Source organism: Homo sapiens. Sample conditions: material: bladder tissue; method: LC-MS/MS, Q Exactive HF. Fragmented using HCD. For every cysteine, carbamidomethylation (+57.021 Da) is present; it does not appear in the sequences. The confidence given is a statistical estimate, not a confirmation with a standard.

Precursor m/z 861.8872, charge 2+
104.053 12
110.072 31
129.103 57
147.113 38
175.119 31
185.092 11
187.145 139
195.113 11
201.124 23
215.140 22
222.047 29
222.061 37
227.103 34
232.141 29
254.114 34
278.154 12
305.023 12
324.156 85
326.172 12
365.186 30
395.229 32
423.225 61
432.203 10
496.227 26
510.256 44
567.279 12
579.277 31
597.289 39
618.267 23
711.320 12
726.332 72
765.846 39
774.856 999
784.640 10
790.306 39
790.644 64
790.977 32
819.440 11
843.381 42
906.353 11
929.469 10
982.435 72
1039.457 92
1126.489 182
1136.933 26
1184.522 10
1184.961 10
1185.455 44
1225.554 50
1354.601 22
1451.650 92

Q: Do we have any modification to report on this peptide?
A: No, none.

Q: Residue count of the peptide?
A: The peptide has 17 residues.

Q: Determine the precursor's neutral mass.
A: First m/z − 1.00728, then × 2: 1721.760 Da.

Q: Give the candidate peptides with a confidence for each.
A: SSPPEVSGPSSSQMSMK (prob. 0.99)

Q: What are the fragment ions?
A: imm(M) = 104.053 | y1-H2O = 129.103 | y1 = 147.113 | int SP = 185.092 | int PP = 195.113 | int PE = 227.103 | b3-H2O = 254.114 | y2 = 278.154 | int PPE = 324.156 | int PEV = 326.172 | y3 = 365.186 | int PPEV = 423.225 | y4 = 496.227 | int PPEVS = 510.256 | int PPEVSG = 567.279 | b6-H2O = 579.277 | b6 = 597.289 | y6 = 711.320 | y14++ = 726.332 | y15-H2O++ = 765.846 | y15++ = 774.856 | y9 = 982.435 | y10 = 1039.457 | y11 = 1126.489 | y12 = 1225.554 | y13 = 1354.601 | y14 = 1451.650

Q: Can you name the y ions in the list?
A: y1, y2, y3, y4, y6, y9, y10, y11, y12, y13, y14 and y15.

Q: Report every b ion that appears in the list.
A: b6.

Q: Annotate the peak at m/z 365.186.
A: m/z 365.186 is identified as y3, representing the last 3 residues (SMK), charge 1+.

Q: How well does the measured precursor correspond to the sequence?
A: The deviation from the calculated m/z of 861.8873 is -0.1 ppm.